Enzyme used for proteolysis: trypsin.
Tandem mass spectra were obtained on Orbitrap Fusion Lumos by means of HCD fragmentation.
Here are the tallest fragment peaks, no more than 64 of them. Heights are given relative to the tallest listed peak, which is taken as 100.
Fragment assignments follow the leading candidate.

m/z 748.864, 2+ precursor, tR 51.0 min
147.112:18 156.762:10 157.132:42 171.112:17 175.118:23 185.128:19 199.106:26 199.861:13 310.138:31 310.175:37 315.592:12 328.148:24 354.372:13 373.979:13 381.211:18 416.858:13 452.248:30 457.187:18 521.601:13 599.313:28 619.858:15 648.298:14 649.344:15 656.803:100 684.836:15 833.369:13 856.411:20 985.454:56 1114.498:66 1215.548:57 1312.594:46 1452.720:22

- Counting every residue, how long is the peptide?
  13 residues long.

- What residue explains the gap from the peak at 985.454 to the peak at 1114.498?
  A residue mass of 129.043, that of glutamate (E), matches the observed gap of 129.044.

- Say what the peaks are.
  656.803 [y11++], 1114.498 [y9], 1215.548 [y10], 985.454 [y8], 1312.594 [y11], 157.132 [a2], 310.175 [y2], 310.138 [int PTE-H2O], 452.248 [y4], 599.313 [y5], 199.106 [int PT], 328.148 [int PTE], 856.411 [y7], 185.128 [b2], 381.211 [y3], 457.187 [int PTEE], 147.112 [y1], 171.112 [int PT-CO]

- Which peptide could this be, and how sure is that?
  ALPTEEEQFAAYK (confidence 99%)

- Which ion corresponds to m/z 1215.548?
  That peak, m/z 1215.548, is y10: the last 10 residues (TEEEQFAAYK), charge 1+.

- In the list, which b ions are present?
  b2.

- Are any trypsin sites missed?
  No missed cleavages.

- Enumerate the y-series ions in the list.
  y1, y2, y3, y4, y5, y7, y8, y9, y10 and y11.